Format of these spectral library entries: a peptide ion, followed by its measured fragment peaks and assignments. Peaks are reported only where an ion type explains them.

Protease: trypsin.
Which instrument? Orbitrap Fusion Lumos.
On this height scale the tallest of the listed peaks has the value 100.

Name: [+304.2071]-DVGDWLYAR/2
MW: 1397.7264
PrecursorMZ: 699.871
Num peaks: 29
159.09 7 Imm-W
175.12 15 y1
229.13 3 y2-NH3
246.16 3 y2
272.18 2 int WL-CO
300.17 1 int WL
305.21 2 cleaved tag
359.13 2 int GDW
392.19 10 y3-NH3
409.22 5 y3
420.24 16 b1
472.22 2 int GDWL
491.31 2 a2
505.28 2 y4-NH3
519.31 3 b2
522.30 2 y4
576.33 3 b3
690.87 4 precursor-H2O 2+
691.36 45 b4
708.38 100 y5
805.40 2 y6-H2O
806.38 1 y6-NH3
823.41 2 y6
849.44 3 a5
877.44 26 b5
880.43 8 y7
979.50 61 y8
990.52 15 b6
1153.59 3 b7
Confidence in the match: secure

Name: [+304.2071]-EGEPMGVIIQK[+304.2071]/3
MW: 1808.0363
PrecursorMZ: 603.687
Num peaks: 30
199.18 8 int II-CO
227.18 3 int II
242.15 2 int IQ
281.68 9 y2-NH3 2+
286.12 12 int PMG
290.19 6 y2 2+
305.21 7 cleaved tag
346.74 4 y3 2+
385.19 3 int PMGV
406.26 2 a1
434.26 13 b1
451.32 67 y1
491.28 7 b2
561.37 12 y2-H2O
562.35 26 y2-NH3
579.38 62 y2
592.33 8 a3
620.32 100 b3
692.46 39 y3
717.37 4 b4
788.52 2 y4-NH3
805.55 11 y4
820.42 3 a5
848.41 16 b5
877.44 2 a6
887.42 2 b6-H2O
905.44 90 b6
976.51 11 a7
1004.50 42 b7
1117.59 8 b8
Confidence in the match: secure

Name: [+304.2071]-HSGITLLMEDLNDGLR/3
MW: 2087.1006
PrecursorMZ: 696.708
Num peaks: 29
175.12 8 y1
197.13 7 int IT-H2O
215.14 4 int IT
265.15 7 b2 2+
284.66 7 b3-H2O 2+
288.20 6 y2
293.67 24 b3 2+
305.21 5 cleaved tag
345.22 27 y3
350.21 17 b4 2+
391.73 100 b5-H2O 2+
400.73 36 b5 2+
442.27 10 b1
448.27 10 b6-H2O 2+
457.27 17 b6 2+
513.81 4 b7 2+
529.30 3 b2
574.29 4 y5
586.32 13 b3
687.37 15 y6
699.41 9 b4
782.44 5 b5-H2O
802.40 12 y7
895.52 4 b6-H2O
913.54 6 b6
931.44 17 y8
1062.48 27 y9
1175.57 12 y10
1288.66 5 y11
Confidence in the match: secure

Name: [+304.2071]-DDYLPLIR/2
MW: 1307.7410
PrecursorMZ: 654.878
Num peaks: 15
175.12 42 y1
271.18 16 y2-NH3
305.21 14 cleaved tag
324.23 8 int LPL
420.24 15 b1
481.31 43 y4-NH3
498.34 32 y4
535.27 37 b2
611.42 13 y5
698.33 51 b3
774.48 100 y6
783.42 15 a4
811.41 85 b4
889.51 74 y7
1021.55 30 b6
Confidence in the match: secure